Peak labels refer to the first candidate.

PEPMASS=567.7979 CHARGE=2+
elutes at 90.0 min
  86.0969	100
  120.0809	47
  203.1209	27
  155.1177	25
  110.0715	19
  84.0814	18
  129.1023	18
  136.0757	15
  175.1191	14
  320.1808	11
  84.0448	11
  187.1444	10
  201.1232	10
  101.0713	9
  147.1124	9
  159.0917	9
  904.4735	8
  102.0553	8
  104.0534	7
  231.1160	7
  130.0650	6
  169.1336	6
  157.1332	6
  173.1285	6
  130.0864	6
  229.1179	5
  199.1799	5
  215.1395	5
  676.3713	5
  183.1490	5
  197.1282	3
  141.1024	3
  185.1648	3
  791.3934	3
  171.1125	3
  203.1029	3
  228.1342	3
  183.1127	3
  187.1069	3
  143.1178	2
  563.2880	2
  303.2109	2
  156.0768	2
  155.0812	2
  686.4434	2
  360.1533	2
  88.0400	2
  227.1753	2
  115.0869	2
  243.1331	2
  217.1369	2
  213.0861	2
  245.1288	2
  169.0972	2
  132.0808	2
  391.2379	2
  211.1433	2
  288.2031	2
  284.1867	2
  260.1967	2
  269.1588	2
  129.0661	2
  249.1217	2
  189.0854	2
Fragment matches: 147.1124 y1 +K, 260.1967 y2 +L, 391.2379 y3 +M, 563.2880 y5 +GD, 676.3713 y6 +I, 791.3934 y7 +D, 904.4735 y8 +L, 231.1160 b2 +VM, 129.1023 y1-H2O, 130.0864 y1-NH3, 203.1209 a2, 84.0814 K-NH3 immonium, 86.0969 L/I immonium, 88.0400 D immonium, 104.0534 M immonium
Peptide: VMLDIGDMLK (prob. 0.99)
Intensity explained: 42% | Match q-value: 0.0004 | From protein: Alanine--glyoxylate transaminase (PANT1444_LOCUS4052, A0A7S0E6F2) | Protein positions: 84-93 | Observed mass: 1133.581 Da | Residues whose order the peaks leave open: V1-M2, G6-D7

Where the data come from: Sampled organism(s): Phaeocystis antarctica. Protease used: trypsin. Measurements were performed with Q Exactive as the instrument.